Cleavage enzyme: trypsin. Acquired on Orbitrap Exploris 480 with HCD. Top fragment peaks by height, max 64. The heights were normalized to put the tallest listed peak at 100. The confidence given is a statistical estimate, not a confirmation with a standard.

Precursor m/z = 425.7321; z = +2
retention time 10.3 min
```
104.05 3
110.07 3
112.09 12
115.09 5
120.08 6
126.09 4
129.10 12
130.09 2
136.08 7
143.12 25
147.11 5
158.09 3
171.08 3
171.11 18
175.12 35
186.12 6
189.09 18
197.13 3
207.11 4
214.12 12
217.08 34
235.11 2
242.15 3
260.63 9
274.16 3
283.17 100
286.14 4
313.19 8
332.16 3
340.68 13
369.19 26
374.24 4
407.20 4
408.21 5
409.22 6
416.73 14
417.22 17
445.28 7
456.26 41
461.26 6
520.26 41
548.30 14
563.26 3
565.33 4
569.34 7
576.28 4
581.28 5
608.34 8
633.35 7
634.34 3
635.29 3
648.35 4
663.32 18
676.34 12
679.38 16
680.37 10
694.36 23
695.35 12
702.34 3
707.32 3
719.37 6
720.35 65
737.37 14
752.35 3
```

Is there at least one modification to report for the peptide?
No, nothing to report.

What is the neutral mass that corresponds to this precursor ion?
By the relation M = (m/z − 1.00728) × 2, M is 849.450 Da.

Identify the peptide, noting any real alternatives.
LGDSFRR (high, 90%)

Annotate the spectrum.
| m/z | ion |
|---|---|
| 175.12 | y1 |
| 565.33 | y4 |
| 283.17 | y4^2 |
| 340.68 | y5^2 |
| 737.37 | y6 |
| 369.19 | y6^2 |
| 171.11 | b2 |
| 286.14 | b3 |
| 676.34 | b6 |
| 158.09 | y1-17 |
| 461.26 | y3-17 |
| 548.30 | y4-17 |
| 274.16 | y4-18^2 |
| 663.32 | y5-17 |
| 332.16 | y5-17^2 |
| 720.35 | y6-17 |
| 143.12 | a2 |
| 648.35 | a6 |
| 416.73 | precursor-18^2 |
| 417.22 | precursor-17^2 |
| 207.11 | internal SF-28 |
| 235.11 | internal SF |
| 112.09 | immonium R-17 |
| 120.08 | immonium F |

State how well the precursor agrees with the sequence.
By calculation the m/z is 425.7301, which means an error of +4.6 ppm.